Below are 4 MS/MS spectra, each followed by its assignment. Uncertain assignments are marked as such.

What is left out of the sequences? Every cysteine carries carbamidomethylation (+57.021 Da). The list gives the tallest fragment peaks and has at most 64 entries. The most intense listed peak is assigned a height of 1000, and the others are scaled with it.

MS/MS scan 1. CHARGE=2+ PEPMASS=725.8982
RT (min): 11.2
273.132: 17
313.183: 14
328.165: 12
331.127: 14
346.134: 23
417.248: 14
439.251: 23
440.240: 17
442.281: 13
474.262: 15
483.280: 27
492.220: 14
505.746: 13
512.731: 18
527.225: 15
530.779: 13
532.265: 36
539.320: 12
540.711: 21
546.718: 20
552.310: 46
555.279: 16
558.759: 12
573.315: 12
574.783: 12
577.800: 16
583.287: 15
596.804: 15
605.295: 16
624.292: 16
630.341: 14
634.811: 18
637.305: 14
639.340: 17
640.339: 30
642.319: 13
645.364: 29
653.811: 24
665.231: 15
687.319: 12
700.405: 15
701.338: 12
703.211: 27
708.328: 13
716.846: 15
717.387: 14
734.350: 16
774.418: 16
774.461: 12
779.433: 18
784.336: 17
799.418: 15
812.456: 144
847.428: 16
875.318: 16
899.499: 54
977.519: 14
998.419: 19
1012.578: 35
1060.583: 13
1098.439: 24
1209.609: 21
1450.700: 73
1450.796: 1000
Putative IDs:
* LTHSLNIRNVHF	long shot, 25%
Ion assignments:
- b(5), 552.310
- p-NH3^2+, 717.387
- b(7), 779.433
- y(7), 899.499
- y(8), 1012.578
- p, 1450.796

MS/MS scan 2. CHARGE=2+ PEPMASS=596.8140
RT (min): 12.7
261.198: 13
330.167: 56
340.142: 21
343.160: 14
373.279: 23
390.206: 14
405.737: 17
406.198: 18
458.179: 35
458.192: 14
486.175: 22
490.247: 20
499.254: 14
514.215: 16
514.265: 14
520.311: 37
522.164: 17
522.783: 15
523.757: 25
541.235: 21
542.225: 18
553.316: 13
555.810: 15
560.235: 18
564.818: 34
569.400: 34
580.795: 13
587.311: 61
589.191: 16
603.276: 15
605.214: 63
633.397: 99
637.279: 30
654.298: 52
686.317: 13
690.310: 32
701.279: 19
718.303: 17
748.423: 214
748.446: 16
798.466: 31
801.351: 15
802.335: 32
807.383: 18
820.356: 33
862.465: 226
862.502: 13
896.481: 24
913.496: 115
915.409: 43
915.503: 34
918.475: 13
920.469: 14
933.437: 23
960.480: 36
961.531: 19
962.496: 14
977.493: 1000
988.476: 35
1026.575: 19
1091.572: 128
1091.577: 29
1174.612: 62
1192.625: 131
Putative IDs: no peptide assigned

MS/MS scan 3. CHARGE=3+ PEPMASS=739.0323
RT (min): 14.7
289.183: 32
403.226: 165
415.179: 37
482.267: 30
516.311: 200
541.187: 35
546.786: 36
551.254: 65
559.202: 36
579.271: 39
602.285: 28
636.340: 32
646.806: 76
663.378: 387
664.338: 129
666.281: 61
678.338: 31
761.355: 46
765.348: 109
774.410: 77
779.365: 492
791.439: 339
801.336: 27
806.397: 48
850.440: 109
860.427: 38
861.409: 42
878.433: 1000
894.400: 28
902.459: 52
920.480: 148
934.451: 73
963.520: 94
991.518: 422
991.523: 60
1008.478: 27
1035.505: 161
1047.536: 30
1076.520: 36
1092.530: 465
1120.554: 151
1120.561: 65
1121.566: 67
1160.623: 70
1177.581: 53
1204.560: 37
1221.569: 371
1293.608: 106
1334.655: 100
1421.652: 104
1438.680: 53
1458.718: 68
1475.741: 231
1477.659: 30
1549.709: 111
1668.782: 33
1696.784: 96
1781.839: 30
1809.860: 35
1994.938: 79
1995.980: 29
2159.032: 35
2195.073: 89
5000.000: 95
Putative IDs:
* RDHPCLQAPELDEHLVER with an M+1 precursor	toss-up, 50%
Ion assignments:
- y(3), 403.226
- y(4), 516.311
- y(5)-NH3, 636.340
- b(5), 666.281
- b(6)-H2O, 761.355
- b(6), 779.365
- y(9)-H2O, 1121.566
- b(10), 1204.560

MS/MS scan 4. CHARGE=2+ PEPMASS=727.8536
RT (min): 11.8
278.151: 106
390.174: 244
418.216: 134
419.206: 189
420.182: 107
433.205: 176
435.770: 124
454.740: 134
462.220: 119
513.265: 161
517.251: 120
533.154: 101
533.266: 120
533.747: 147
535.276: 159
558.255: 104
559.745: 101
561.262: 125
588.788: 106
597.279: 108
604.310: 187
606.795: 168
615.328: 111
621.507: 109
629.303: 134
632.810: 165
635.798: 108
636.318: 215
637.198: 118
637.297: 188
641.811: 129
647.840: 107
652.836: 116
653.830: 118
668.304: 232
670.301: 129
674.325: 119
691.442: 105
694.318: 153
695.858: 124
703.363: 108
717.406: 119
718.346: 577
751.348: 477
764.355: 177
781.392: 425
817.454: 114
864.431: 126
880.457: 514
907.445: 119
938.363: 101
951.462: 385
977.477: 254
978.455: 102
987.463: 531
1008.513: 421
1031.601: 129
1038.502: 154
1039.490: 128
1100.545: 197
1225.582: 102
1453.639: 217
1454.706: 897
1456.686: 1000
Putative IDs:
* GQNFQVLMIM(diox)NK	long shot, 15%
* GQNFQVLM(diox)IMNK	long shot, 15%
The fragments leave the site open.
Ion assignments (best match):
- y(5), 668.304
- b(6), 674.325
- y(6)-NH3, 764.355
- y(6), 781.392
- y(7), 880.457
- y(8), 1008.513
- p, 1454.706

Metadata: Species sampled: Homo sapiens. Peptides were produced with trypsin as the protease. Spectra were recorded on timsTOF Pro using CID fragmentation.